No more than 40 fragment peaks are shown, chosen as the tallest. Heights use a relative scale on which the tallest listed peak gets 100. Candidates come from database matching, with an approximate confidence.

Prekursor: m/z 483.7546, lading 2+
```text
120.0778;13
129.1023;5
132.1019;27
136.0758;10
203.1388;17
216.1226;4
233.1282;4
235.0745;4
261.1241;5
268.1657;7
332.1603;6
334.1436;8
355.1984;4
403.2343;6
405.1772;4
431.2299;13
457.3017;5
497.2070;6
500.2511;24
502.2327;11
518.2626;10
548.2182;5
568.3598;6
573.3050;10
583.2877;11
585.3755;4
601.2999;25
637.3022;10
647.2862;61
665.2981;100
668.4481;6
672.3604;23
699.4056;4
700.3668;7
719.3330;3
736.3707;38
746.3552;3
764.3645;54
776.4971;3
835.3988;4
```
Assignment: YPAVSM[Oxidation]VAL
Estimated confidence: high
Modifications: oxidation on M6
Formula: C44H71N9O13S
Theoretical neutral mass: 965.4892 Da
Mass error: +5.6 ppm
Share of listed intensity explained: 81%
Bonds covered: 7 of 8
Protein's organism: Homo sapiens
Stretches of unproven order: Y1-P2
Annotated peaks: y1+ = 132.10, imm(Y) = 136.08, y2+ = 203.14, a2+ = 233.13, internal-SM[Oxidation] = 235.07, b2+ = 261.12, internal-PAV = 268.17, b3+ = 332.16, internal-VSM[Oxidation] = 334.14, internal-PAVS = 355.20, a4+ = 403.23, internal-AVSM[Oxidation] = 405.18, b4+ = 431.23, b5-H2O+ = 500.25, internal-PAVSM[Oxidation] = 502.23, b5+ = 518.26, b6-CH4SO+ = 601.30, a6+ = 637.30, b6-H2O+ = 647.29, b6+ = 665.30, b7-CH4SO+ = 700.37, a7+ = 736.37, b7-H2O+ = 746.36, b7+ = 764.36, b8+ = 835.40

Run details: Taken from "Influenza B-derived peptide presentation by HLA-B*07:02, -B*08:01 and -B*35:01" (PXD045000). The sample under study is from Homo sapiens. The analysis was done without digesting the sample with a protease. Mass spectrometer: Q Exactive.